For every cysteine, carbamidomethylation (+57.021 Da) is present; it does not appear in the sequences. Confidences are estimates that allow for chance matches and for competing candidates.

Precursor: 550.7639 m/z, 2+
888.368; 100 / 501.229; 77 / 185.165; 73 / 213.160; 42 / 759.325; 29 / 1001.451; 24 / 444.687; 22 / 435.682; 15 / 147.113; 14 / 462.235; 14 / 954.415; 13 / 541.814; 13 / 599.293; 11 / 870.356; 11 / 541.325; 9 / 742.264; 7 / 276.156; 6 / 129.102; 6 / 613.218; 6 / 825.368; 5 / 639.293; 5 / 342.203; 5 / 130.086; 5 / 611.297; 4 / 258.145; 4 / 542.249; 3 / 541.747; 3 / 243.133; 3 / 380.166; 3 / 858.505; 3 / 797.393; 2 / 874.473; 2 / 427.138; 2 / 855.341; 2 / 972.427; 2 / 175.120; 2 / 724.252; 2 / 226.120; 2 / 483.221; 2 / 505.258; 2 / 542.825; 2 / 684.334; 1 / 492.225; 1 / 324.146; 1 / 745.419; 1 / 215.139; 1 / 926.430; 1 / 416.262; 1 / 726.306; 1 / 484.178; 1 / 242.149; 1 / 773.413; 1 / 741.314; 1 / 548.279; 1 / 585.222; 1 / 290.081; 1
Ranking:
1. VLECHWEK: 99%
Chemical formula: C49H73N13O14S | Precursor mass error: +1.1 ppm | Matched intensity: 89% | Observed mass: 1099.513 Da | Residues the ladder does not order: none
Ions assigned: 129.102: y1-H2O, 130.086: y1-NH3, 147.113: y1, 185.165: a2, 213.160: b2, 215.139: internal LE-CO, 243.133: internal LE, 258.145: y2-H2O, 276.156: y2, 290.081: internal EC, 324.146: internal HW, 342.203: b3, 380.166: y5²⁺, 427.138: internal ECH, 435.682: y6-H2O²⁺, 444.687: y6²⁺, 462.235: y3, 484.178: internal CHW, 492.225: y7-H2O²⁺, 501.229: y7²⁺, 542.249: prec-NH3²⁺, 599.293: y4, 611.297: a5, 613.218: internal ECHW, 639.293: b5, 741.314: y5-H2O, 759.325: y5, 825.368: b6, 870.356: y6-H2O, 888.368: y6, 954.415: b7, 1001.451: y7

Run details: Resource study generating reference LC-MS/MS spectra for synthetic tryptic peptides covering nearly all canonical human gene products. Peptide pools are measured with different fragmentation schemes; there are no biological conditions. Conditions of this sample: run type: standard. The fragments were produced by HCD. Sample: chemically synthesised peptides.